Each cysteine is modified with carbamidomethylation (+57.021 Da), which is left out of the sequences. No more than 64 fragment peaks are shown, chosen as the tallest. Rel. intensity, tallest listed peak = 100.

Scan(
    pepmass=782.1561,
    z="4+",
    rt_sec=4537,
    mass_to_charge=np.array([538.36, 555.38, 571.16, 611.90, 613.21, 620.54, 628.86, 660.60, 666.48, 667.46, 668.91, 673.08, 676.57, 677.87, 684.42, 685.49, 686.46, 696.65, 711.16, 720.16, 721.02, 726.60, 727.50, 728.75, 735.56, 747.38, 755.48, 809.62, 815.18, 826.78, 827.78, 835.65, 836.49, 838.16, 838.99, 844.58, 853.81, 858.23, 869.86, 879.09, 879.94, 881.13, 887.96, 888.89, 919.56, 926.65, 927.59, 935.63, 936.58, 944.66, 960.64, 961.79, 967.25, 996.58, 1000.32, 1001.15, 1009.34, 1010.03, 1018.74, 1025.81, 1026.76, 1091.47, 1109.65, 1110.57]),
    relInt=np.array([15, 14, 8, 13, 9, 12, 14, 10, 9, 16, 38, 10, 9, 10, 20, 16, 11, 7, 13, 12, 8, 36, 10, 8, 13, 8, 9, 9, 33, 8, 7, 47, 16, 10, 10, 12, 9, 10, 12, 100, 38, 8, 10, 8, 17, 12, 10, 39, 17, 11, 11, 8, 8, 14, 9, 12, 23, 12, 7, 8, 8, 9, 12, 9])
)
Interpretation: unidentified
Neutral mass: 3124.595 Da

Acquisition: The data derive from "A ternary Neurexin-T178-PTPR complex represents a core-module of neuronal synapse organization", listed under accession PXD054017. Species listed for the study: Mus musculus and Rattus norvegicus. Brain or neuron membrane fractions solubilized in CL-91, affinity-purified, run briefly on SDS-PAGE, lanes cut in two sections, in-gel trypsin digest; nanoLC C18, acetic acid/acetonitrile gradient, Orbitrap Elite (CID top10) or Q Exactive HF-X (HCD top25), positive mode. Sample details: material: brain membrane fraction; treatment: affinity purification with anti-NRX1-3; method: Orbitrap Elite, CID top10. The sample was digested using trypsin. Fragmentation | CID. Fragment m/z values are accurate only to about 0.5.